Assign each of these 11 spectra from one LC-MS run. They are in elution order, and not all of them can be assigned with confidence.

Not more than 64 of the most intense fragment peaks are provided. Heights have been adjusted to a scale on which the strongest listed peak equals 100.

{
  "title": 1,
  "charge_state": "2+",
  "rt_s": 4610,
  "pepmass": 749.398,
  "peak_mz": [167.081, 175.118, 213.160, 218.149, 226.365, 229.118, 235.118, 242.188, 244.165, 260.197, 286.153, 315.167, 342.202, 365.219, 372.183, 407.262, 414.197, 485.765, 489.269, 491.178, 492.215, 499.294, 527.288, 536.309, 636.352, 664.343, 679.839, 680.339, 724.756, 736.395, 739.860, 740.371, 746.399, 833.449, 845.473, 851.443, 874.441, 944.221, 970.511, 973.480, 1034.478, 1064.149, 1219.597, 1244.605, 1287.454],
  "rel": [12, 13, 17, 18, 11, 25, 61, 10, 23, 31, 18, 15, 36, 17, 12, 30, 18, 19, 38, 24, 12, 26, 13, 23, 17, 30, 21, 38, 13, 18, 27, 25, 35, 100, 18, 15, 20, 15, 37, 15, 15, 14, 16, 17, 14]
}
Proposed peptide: INEGIHPYVEGIR via the M+1 peak (75%)
Precursor neutral mass: 1496.781 Da (M+1 peak)
Interpreted peaks: 175.118 [y(1)]; 736.395 [y(6)]; 833.449 [y(7)]; 970.511 [y(8)]; 485.765 [y(8)^2]; 414.197 [b(4)]; 527.288 [b(5)]; 664.343 [b(6)]; 740.371 [parent-NH3^2]

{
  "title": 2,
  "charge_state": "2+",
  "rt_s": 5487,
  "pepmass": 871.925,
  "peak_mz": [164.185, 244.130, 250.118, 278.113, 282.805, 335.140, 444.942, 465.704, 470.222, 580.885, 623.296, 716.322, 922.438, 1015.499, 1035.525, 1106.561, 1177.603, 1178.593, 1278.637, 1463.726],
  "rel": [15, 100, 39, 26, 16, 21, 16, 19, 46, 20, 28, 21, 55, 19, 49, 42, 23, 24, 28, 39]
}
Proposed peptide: NYGQTAAIYAGFEHAK via the M+2 peak (90%)
Monoisotopic mass: 1739.8267 Da
Explained intensity: 62%
Backbone bonds with an ion: 6 of 15
Protein match: Dolichol-phosphate mannosyltransferase (dmt, O67737)
Taxon: Aquifex aeolicus
Precursor neutral mass: 1741.835 Da (M+2 peak)
Interpreted peaks: 922.438 [y(8)]; 1035.525 [y(9)]; 1106.561 [y(10)]; 1177.603 [y(11)]; 1278.637 [y(12)]; 1463.726 [y(14)]; 278.113 [b(2)]; 250.118 [a(2)]; 244.130 [TAA internal]

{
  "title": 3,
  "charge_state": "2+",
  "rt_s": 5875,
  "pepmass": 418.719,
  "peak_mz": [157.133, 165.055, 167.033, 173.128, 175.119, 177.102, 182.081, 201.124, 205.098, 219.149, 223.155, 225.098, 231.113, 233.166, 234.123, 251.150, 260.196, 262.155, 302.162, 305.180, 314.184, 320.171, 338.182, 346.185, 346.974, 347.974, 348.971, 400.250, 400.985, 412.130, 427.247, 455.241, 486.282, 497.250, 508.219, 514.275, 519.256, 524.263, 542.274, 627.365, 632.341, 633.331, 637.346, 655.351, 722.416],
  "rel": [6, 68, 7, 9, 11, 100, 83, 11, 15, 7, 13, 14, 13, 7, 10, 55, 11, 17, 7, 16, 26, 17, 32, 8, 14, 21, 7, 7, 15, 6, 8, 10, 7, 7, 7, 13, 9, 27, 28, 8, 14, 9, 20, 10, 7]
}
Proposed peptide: GFLHSLY (98%)
Monoisotopic mass: 835.4228 Da
Explained intensity: 48%
Backbone bonds with an ion: 5 of 6
Protein match: Peptide maturation (pmbA, O67719)
Taxon: Aquifex aeolicus
Precursor neutral mass: 835.423 Da
Interpreted peaks: 182.081 [y(1)]; 519.256 [y(4)]; 632.341 [y(5)]; 205.098 [b(2)]; 455.241 [b(4)]; 542.274 [b(5)]; 655.351 [b(6)]; 524.263 [b(5)-H2O]; 637.346 [b(6)-H2O]; 177.102 [a(2)]; 427.247 [a(4)]; 514.275 [a(5)]; 627.365 [a(6)]; 320.171 [LHS-H2O internal]; 338.182 [LHS internal]

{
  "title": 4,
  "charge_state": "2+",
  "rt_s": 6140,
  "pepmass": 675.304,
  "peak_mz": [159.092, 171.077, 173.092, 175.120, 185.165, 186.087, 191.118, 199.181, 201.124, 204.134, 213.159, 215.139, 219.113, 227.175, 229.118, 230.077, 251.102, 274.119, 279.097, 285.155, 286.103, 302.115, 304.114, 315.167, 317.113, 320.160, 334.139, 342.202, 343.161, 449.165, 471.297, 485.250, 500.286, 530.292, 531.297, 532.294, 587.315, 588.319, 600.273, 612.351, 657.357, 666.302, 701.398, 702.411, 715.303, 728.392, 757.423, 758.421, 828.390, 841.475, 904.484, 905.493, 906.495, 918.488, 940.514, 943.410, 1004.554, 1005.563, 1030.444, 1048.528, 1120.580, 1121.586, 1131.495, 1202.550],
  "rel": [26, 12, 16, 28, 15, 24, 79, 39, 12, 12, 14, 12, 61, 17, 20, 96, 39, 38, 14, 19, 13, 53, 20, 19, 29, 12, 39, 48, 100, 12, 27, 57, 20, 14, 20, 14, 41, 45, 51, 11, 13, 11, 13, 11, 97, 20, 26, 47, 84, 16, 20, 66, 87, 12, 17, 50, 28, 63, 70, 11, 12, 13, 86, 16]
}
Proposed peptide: FATSDLN[Deamidated]DFYR (99%)
Monoisotopic mass: 1348.5935 Da
Explained intensity: 34%
Backbone bonds with an ion: 8 of 10
Protein match: DNA-directed RNA polymerase subunit beta' (rpoC, O67763)
Taxon: Aquifex aeolicus
Precursor neutral mass: 1348.593 Da
Interpreted peaks: 175.120 [y(1)]; 485.250 [y(3)]; 600.273 [y(4)]; 715.303 [y(5)]; 828.390 [y(6)]; 943.410 [y(7)]; 1030.444 [y(8)]; 1131.495 [y(9)]; 219.113 [b(2)]; 320.160 [b(3)]; 191.118 [a(2)]; 666.302 [parent-H2O^2]; 286.103 [TSD-H2O internal]; 304.114 [TSD internal]

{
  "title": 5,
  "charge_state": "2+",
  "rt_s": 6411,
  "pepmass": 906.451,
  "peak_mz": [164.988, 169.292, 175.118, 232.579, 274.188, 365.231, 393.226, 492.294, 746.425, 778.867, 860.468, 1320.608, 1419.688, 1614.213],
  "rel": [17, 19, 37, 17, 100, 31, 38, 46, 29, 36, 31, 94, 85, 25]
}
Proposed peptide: LAAHVDTEDNPLFDVR (90%)
Monoisotopic mass: 1810.8850 Da
Explained intensity: 87%
Backbone bonds with an ion: 7 of 15
Protein match: ATP synthase gamma chain (atpG, O67829)
Taxon: Aquifex aeolicus
Precursor neutral mass: 1810.887 Da
Interpreted peaks: 175.118 [y(1)]; 274.188 [y(2)]; 746.425 [y(6)]; 860.468 [y(7)]; 1320.608 [y(11)]; 1419.688 [y(12)]; 778.867 [y(13)^2]; 393.226 [b(4)]; 492.294 [b(5)]; 365.231 [a(4)]

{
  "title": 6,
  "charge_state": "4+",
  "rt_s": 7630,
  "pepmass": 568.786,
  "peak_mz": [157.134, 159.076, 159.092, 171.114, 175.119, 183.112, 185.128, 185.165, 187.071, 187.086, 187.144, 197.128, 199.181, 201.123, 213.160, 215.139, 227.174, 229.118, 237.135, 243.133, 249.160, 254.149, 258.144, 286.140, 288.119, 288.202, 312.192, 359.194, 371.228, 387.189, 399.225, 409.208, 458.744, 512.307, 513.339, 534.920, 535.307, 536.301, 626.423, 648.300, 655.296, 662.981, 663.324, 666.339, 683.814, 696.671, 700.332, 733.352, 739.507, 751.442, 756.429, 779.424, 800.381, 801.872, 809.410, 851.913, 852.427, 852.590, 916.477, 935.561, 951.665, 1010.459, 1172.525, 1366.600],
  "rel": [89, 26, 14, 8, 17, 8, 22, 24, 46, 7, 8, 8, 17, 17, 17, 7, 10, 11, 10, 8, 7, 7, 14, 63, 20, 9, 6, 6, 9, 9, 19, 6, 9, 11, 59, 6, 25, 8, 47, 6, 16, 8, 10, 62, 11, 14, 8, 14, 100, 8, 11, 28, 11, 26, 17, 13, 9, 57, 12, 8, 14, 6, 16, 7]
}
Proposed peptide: AITGEVVHVDN[Deamidated]GYHIMGVFGR (90%)
Monoisotopic mass: 2271.1106 Da
Explained intensity: 34%
Backbone bonds with an ion: 9 of 20
Protein match: Enoyl-[acyl-carrier-protein] reductase [NADH] FabI (fabI, O67505)
Taxon: Aquifex aeolicus
Precursor neutral mass: 2271.115 Da
Interpreted peaks: 175.119 [y(1)]; 666.339 [y(6)]; 779.424 [y(7)]; 916.477 [y(8)]; 458.744 [y(8)^2]; 683.814 [y(12)^2]; 733.352 [y(13)^2]; 801.872 [y(14)^2]; 534.920 [y(14)^3]; 662.981 [y(18)^3]; 696.671 [y(19)^3]; 185.128 [b(2)]; 157.134 [a(2)]; 286.140 [GEV internal]; 288.119 [TGE internal]; 387.189 [TGEV internal]

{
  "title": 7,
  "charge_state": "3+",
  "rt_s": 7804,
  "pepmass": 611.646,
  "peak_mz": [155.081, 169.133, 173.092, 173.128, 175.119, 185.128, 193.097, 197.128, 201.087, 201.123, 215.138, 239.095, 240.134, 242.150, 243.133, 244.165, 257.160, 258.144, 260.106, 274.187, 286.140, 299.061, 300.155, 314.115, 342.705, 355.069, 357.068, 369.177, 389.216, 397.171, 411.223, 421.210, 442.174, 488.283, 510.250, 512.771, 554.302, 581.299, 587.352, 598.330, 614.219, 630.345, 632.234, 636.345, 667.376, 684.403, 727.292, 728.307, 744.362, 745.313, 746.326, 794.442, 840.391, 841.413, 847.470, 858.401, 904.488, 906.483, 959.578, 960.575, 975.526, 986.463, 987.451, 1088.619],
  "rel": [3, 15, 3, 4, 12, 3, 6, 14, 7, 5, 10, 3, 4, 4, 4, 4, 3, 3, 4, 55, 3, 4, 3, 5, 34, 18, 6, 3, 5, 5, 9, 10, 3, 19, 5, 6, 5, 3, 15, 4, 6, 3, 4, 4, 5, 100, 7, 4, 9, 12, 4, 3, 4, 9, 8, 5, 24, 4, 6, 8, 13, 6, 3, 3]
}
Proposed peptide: EAMQN[Deamidated]GILAGYPVVDVR (95%)
Monoisotopic mass: 1831.9138 Da
Explained intensity: 69%
Backbone bonds with an ion: 12 of 16
Protein match: Elongation factor G (fusA, O66428)
Taxon: Aquifex aeolicus
Precursor neutral mass: 1831.916 Da
Interpreted peaks: 175.119 [y(1)]; 274.187 [y(2)]; 389.216 [y(3)]; 488.283 [y(4)]; 587.352 [y(5)]; 684.403 [y(6)]; 342.705 [y(6)^2]; 847.470 [y(7)]; 904.488 [y(8)]; 975.526 [y(9)]; 1088.619 [y(10)]; 201.087 [b(2)]; 632.234 [b(6)]; 745.313 [b(7)]; 858.401 [b(8)]; 986.463 [b(10)]; 257.160 [y(2)-NH3]; 667.376 [y(6)-NH3]; 314.115 [b(3)-H2O]; 442.174 [b(4)-H2O]; 614.219 [b(6)-H2O]; 840.391 [b(8)-H2O]; 173.092 [a(2)]; 169.133 [PV-CO internal]; 185.128 [LA internal]; 197.128 [PV internal]; 242.150 [LAG internal]; 260.106 [MQ internal]; 286.140 [N[Deamidated]GI internal]; 411.223 [PVVD internal]

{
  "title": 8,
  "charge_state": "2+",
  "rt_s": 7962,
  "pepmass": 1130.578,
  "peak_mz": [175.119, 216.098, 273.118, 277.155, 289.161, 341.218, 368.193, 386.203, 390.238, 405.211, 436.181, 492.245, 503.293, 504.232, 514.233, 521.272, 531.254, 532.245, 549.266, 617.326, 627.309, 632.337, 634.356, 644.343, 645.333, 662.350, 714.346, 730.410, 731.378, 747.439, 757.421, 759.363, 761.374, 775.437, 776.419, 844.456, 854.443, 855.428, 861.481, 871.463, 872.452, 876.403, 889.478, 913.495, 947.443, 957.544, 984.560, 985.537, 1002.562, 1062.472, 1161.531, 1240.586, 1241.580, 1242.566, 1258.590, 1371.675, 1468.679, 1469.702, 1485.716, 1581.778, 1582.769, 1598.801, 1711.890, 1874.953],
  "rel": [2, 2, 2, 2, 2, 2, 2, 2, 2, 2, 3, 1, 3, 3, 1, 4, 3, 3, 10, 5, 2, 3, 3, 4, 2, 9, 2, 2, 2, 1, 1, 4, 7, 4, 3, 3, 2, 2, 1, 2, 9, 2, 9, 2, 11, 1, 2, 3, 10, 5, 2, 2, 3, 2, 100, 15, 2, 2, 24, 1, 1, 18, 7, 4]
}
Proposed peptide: IGSQYLLNIPVDADEETLNR (99%)
Monoisotopic mass: 2259.1383 Da
Explained intensity: 89%
Backbone bonds with an ion: 15 of 19
Protein match: Chaperone protein ClpB (clpB, O67588)
Taxon: Aquifex aeolicus
Precursor neutral mass: 2259.141 Da
Interpreted peaks: 175.119 [y(1)]; 289.161 [y(2)]; 503.293 [y(4)]; 632.337 [y(5)]; 761.374 [y(6)]; 876.403 [y(7)]; 947.443 [y(8)]; 1062.472 [y(9)]; 1161.531 [y(10)]; 1258.590 [y(11)]; 1371.675 [y(12)]; 1485.716 [y(13)]; 1598.801 [y(14)]; 1711.890 [y(15)]; 1874.953 [y(16)]; 386.203 [b(4)]; 549.266 [b(5)]; 662.350 [b(6)]; 775.437 [b(7)]; 889.478 [b(8)]; 1002.562 [b(9)]; 1240.586 [y(11)-H2O]; 1468.679 [y(13)-NH3]; 1581.778 [y(14)-NH3]; 368.193 [b(4)-H2O]; 531.254 [b(5)-H2O]; 532.245 [b(5)-NH3]; 644.343 [b(6)-H2O]; 757.421 [b(7)-H2O]; 871.463 [b(8)-H2O]; 872.452 [b(8)-NH3]; 984.560 [b(9)-H2O]; 985.537 [b(9)-NH3]; 521.272 [a(5)]; 634.356 [a(6)]; 747.439 [a(7)]; 861.481 [a(8)]; 216.098 [SQ internal]; 273.118 [GSQ internal]; 277.155 [YL internal]; 341.218 [LLN internal]; 390.238 [YLL internal]; 405.211 [QYL internal]; 436.181 [GSQY internal]; 492.245 [SQYL internal]; 1241.580 [y(11)-H2O isotope]; 1582.769 [y(14)-NH3 isotope]

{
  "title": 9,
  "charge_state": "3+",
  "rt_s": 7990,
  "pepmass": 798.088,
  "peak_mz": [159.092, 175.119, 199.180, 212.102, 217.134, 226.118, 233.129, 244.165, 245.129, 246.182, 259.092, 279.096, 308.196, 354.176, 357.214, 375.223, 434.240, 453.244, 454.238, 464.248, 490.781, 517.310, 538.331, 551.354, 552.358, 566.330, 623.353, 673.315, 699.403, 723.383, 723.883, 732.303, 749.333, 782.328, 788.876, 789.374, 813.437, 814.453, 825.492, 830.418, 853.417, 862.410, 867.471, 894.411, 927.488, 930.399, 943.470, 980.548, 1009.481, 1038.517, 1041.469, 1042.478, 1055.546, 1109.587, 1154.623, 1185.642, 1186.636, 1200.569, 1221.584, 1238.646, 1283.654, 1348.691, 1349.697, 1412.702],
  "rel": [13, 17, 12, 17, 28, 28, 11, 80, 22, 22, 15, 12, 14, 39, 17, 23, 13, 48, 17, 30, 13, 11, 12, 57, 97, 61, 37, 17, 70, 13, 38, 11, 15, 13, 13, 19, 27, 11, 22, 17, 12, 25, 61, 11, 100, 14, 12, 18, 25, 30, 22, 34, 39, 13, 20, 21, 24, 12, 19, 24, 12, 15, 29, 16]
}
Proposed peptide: PQQVLGPFIEEVQNNPNIEVK (99%)
Monoisotopic mass: 2391.2434 Da
Explained intensity: 50%
Backbone bonds with an ion: 15 of 20
Protein match: Heterodisulfide reductase subunit A (hdrA, O66715)
Taxon: Aquifex aeolicus
Precursor neutral mass: 2391.242 Da
Interpreted peaks: 246.182 [y(2)]; 375.223 [y(3)]; 699.403 [y(6)]; 813.437 [y(7)]; 927.488 [y(8)]; 464.248 [y(8)^2]; 1055.546 [y(9)]; 1154.623 [y(10)]; 1283.654 [y(11)]; 1412.702 [y(12)]; 226.118 [b(2)]; 354.176 [b(3)]; 453.244 [b(4)]; 566.330 [b(5)]; 623.353 [b(6)]; 867.471 [b(8)]; 980.548 [b(9)]; 1109.587 [b(10)]; 1238.646 [b(11)]; 357.214 [y(3)-H2O]; 1038.517 [y(9)-NH3]; 538.331 [a(5)]; 212.102 [NP internal]; 217.134 [PF-CO internal]; 245.129 [PF internal]; 259.092 [EE internal]

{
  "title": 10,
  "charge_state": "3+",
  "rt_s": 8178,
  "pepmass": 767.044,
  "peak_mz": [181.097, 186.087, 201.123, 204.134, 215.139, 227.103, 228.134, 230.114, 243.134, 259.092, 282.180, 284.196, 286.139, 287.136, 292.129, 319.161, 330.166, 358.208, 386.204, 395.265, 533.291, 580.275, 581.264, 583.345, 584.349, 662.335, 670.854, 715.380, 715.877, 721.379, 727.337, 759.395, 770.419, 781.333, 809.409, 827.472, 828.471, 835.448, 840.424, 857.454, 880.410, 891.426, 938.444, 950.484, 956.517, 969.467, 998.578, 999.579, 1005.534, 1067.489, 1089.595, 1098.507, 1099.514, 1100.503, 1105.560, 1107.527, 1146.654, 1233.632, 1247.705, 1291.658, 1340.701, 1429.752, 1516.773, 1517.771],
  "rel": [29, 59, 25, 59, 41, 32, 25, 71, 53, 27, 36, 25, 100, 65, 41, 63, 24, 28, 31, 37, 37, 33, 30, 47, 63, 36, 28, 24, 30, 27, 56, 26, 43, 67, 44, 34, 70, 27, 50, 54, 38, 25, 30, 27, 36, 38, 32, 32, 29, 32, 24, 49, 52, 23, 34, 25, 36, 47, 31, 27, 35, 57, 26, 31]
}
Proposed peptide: GDIIPSTYENVNLVAEFDDGK via the M+3 peak (90%)
Monoisotopic mass: 2295.0907 Da
Explained intensity: 15%
Backbone bonds with an ion: 7 of 20
Protein match: Putative gluconeogenesis factor (aq_778, O66974)
Taxon: Aquifex aeolicus
Precursor neutral mass: 2298.110 Da (M+3 peak)
Interpreted peaks: 204.134 [y(2)]; 319.161 [y(3)]; 581.264 [y(5)]; 781.333 [y(7)]; 880.410 [y(8)]; 1107.527 [y(10)]; 286.139 [b(3)]

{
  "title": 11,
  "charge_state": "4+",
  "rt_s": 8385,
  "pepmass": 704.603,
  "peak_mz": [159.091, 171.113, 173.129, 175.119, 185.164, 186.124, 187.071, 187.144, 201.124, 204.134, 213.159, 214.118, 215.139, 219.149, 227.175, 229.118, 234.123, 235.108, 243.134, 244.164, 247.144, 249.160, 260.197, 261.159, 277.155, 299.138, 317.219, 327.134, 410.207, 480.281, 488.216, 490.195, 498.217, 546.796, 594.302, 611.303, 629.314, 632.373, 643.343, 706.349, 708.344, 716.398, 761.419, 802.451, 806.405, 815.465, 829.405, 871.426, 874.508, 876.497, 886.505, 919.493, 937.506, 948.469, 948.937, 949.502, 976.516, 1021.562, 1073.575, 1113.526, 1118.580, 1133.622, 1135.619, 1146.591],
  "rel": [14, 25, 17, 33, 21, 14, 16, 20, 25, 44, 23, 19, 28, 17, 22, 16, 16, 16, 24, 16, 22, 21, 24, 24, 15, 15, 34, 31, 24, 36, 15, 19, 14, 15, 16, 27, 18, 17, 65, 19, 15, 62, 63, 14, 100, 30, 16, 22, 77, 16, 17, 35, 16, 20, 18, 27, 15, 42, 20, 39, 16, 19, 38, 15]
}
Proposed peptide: IGEETVYELDLHDINPGLYYYIGK via the M+1 peak (90%)
Monoisotopic mass: 2813.3800 Da
Explained intensity: 31%
Backbone bonds with an ion: 11 of 23
Protein match: Ribonuclease Y (rny, O67622)
Taxon: Aquifex aeolicus
Precursor neutral mass: 2814.383 Da (M+1 peak)
Interpreted peaks: 204.134 [y(2)]; 317.219 [y(3)]; 480.281 [y(4)]; 643.343 [y(5)]; 806.405 [y(6)]; 919.493 [y(7)]; 976.516 [y(8)]; 1073.575 [y(9)]; 594.302 [y(10)^2]; 171.113 [b(2)]; 629.314 [b(6)]; 871.426 [b(15)^2]; 948.469 [b(17)^2]; 186.124 [y(2)-H2O]; 611.303 [b(6)-H2O]; 490.195 [YYY internal]

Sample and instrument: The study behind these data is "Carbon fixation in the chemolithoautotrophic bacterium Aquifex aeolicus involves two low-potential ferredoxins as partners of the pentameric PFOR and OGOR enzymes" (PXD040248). The sample was prepared from Aquifex aeolicus. Sample conditions: strain: VF5; material: cells; medium: SME mineral medium with thiosulfate under H2/CO2; time: late exponential phase; extract: total protein extract (5% SDS), S-Trap digestion. Protein digestion was performed with trypsin. The measurements used Q Exactive as the mass spectrometer and HCD for fragmentation.